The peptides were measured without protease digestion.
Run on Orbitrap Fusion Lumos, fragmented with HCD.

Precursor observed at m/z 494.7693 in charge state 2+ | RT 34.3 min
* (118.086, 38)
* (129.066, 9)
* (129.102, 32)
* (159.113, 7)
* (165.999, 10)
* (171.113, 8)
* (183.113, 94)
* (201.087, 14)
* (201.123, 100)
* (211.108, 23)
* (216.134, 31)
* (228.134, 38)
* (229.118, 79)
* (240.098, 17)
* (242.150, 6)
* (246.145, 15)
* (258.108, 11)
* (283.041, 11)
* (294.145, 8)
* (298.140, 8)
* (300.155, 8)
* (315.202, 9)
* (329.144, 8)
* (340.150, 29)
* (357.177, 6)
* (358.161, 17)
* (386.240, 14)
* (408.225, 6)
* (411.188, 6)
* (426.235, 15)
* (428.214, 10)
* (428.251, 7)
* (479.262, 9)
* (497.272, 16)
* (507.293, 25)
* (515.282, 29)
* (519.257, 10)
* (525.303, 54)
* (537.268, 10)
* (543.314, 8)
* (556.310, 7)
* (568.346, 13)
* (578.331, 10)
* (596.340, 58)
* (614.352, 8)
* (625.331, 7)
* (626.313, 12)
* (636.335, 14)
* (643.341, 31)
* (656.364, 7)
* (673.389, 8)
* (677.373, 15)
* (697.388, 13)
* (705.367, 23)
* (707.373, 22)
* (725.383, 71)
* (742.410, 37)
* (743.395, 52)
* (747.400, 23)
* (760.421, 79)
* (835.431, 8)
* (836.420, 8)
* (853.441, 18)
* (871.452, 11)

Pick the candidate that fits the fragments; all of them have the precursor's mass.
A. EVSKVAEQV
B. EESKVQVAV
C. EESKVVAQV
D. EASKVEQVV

A

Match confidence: 99%
Peak labels:
y1	118.086
y2	246.145
y6	673.389
y7	760.421
b2	229.118
b5	543.314
b6	614.352
b7	743.395
b8	871.452
y2-H2O	228.134
y3-H2O	357.177
y3-NH3	358.161
y4-H2O	428.214
y6-NH3	656.364
y7-H2O	742.410
b2-H2O	211.108
b3-H2O	298.140
b4-H2O	426.235
b5-H2O	525.303
b6-H2O	596.340
b7-H2O	725.383
b8-H2O	853.441
a2	201.123
internal VA	171.113
internal AE	201.087
internal SK	216.134
internal EQ-H2O	240.098
internal EQ	258.108
internal VAE	300.155
internal VSK	315.202
internal AEQ	329.144
internal SKVA	386.240
internal KVAE	428.251